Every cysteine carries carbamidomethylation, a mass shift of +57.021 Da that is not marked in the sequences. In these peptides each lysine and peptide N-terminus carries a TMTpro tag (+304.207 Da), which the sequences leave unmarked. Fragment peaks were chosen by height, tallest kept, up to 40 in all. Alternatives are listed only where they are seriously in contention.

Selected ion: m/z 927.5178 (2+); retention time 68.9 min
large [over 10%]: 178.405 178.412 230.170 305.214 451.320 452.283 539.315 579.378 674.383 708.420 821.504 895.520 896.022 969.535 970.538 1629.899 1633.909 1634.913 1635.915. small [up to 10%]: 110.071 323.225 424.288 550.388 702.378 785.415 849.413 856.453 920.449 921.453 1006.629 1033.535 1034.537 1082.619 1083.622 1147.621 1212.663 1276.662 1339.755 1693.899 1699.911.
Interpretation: FSYM(ox)AIIEGAK
How sure: 99%
Modified residues: oxidation on M4
Calculated mass: 1853.0254 Da
Mass error: -2.3 ppm
Explained intensity: 43%
Source protein: Tyrosine-protein phosphatase non-receptor type 2 (PTPN2, P17706)
Interpreted peaks:
mz,ion
305.214,tag ion
424.288,a1
451.320,y1
452.283,b1
539.315,b2
579.378,y3
674.383,a3
702.378,b3
708.420,y4
785.415,b4-CH4SO
821.504,y5
849.413,b4
856.453,b5-CH4SO
895.520,p-CH4SO 2+
920.449,b5
921.453,b5 13C
969.535,b6-CH4SO
970.538,b6-CH4SO 13C
1033.535,b6
1034.537,b6 13C
1082.619,b7-CH4SO
1083.622,b7-CH4SO 13C

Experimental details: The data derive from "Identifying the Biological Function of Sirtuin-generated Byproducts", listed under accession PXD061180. organism=Homo sapiens. Proteolysis was carried out with trypsin. Instrument: Orbitrap Fusion Lumos, HCD.